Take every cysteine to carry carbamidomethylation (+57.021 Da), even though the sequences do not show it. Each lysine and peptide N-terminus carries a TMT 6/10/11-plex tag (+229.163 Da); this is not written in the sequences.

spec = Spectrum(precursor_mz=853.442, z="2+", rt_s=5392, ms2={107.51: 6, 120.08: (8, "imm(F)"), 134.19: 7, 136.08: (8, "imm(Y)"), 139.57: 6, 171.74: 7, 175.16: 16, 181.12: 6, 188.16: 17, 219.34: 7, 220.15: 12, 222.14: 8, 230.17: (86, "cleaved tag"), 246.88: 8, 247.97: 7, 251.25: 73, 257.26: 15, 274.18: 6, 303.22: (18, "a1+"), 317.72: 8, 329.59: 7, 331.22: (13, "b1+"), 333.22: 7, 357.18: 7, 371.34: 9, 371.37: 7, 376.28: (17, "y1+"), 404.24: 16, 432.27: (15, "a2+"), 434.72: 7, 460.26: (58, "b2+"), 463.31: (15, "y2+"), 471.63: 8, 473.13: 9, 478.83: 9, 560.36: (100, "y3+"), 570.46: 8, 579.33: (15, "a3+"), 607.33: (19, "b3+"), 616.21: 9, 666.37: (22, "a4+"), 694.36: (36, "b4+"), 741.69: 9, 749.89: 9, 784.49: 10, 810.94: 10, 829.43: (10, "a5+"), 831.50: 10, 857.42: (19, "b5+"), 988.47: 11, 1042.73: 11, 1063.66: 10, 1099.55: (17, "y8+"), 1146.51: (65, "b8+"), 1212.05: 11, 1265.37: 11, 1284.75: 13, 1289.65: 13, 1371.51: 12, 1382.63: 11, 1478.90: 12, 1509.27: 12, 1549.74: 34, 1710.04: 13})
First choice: TEFSYSSDPSK (prob. 0.99)
Modifications: only the fixed ones
Molecular formula: C70[13C]8H118N14[15N]2O26
Cleavages seen: 8 of 10
Taxon: Mytilus galloprovincialis
Residues the ladder does not order: S6-D8

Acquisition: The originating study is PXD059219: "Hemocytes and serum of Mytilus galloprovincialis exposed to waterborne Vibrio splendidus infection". Species: Mytilus galloprovincialis. Proteolysis: trypsin. For these measurements the instrument was LTQ Orbitrap Elite.